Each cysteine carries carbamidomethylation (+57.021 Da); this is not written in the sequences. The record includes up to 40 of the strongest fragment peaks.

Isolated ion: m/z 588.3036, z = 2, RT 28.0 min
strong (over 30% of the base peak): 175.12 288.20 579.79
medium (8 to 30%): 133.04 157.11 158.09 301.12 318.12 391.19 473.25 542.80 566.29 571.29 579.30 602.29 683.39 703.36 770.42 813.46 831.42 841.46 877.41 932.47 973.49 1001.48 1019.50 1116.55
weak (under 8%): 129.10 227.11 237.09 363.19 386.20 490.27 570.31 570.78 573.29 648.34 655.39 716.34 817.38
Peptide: RSTGAPLSACR
Estimated probability: 99%
Mods: only the fixed ones | Formula: C46H82N18O16S | Precursor error: +4.2 ppm | Share of listed intensity explained: 61% | Backbone bonds with an ion: 9 of 10 | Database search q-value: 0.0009 | Protein match: Putative defense protein (Q008X1) | Cleavage: one end was not made by the enzyme | Residues whose order the peaks leave open: G4-A5
Peak labels: 175.12 y1, 703.36 y6, 831.42 y8, 932.47 y9, 1019.50 y10, 473.25 b5, 570.31 b6, 683.39 b7, 770.42 b8, 841.46 b9, 1001.48 b10, 157.11 y1-H2O, 158.09 y1-NH3, 318.12 y2-NH3, 227.11 b2-NH3, 655.39 a7, 813.46 a9, 973.49 a10, 579.30 p-H2O^2, 579.79 p-NH3^2, 133.04 C(cam) immonium

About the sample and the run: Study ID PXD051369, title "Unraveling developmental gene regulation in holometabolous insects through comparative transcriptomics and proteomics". Sample: Bombyx mori. Proteins were subjected to digestion with trypsin. Instrument = Orbitrap Exploris 480; fragmentation = HCD.